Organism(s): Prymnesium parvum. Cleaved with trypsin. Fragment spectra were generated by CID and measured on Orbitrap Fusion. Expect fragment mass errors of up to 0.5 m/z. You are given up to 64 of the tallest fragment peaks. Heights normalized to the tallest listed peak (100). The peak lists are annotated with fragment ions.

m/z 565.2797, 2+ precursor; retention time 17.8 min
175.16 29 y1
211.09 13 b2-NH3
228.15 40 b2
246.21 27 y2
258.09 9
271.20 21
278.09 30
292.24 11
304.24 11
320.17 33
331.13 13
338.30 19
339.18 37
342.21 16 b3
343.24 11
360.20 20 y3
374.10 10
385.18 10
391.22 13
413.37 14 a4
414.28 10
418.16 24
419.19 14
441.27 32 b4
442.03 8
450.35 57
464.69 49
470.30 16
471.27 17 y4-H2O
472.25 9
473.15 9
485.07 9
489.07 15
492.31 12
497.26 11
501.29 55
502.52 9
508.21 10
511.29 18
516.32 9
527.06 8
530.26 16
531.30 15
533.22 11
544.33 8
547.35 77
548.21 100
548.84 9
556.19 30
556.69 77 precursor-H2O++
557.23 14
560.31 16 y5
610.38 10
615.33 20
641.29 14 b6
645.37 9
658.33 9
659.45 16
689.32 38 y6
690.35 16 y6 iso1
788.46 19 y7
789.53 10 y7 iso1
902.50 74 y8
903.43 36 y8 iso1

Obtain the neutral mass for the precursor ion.
A neutral mass of 1128.545 Da follows from (m/z − 1.00728) × 2.

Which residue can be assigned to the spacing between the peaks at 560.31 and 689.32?
It works out to 129.01, which fits glutamate (E) (residue mass 129.04).

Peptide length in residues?
10 residues.

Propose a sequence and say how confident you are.
1. VQNVEAENAR - 99%

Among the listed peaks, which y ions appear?
y1, y2, y3, y5, y6, y7 and y8.

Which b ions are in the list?
b2, b3, b4 and b6.

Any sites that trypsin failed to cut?
Count: 0.

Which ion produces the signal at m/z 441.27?
At m/z 441.27: b4, corresponding to the first 4 residues (VQNV), charge 1+.